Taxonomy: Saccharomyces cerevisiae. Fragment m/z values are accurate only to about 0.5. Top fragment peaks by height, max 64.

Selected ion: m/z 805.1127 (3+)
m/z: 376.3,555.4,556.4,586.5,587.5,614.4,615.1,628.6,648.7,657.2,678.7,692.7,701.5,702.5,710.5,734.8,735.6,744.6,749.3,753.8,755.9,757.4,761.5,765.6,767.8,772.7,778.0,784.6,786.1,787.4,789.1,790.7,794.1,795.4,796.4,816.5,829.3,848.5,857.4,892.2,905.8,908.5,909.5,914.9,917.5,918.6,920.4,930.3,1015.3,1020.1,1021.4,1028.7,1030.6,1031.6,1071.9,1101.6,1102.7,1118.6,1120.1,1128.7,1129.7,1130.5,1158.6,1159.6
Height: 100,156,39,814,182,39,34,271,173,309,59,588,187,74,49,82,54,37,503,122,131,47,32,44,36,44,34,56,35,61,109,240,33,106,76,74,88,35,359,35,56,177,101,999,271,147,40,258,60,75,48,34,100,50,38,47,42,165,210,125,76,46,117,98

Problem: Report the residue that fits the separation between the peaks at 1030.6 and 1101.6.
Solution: Observed 71.0, residue mass 71.0, matched to alanine (A).

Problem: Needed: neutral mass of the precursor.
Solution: It is 2412.316 Da, since (m/z − 1.00728) × 3 gives that value.

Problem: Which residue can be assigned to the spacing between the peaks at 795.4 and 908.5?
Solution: The spacing of 113.1 matches leucine or isoleucine (L/I), whose residue mass is 113.1.

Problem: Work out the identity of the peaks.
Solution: 376.3 y1 | 586.5 y3 | 701.5 y4 | 816.5 y5 | 917.5 y6 | 1030.6 y7 | 1101.6 y8 | 1158.6 y9 | 648.7 y10++ | 753.8 y12++ | 795.4 b4 | 908.5 b5 | 1118.6 b7 | 628.6 b8++ | 657.2 b9++ | 692.7 b10++ | 749.3 b11++ | 857.4 b13++ | 914.9 b14++ | 587.5 y3 13C | 702.5 y4 13C | 909.5 b5 13C | 918.6 y6 13C | 1031.6 y7 13C | 1159.6 y9 13C

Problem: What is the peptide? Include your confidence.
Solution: [+229.1629]-YLC[+57.0215]ELPIHGAITDDPIK[+229.1629] 0.99

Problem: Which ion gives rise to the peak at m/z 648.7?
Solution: m/z 648.7 = y10++; the last 10 residues (HGAITDDPIK), charge 2+.

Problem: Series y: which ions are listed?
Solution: y1, y3, y4, y5, y6, y7, y8, y9, y10 and y12.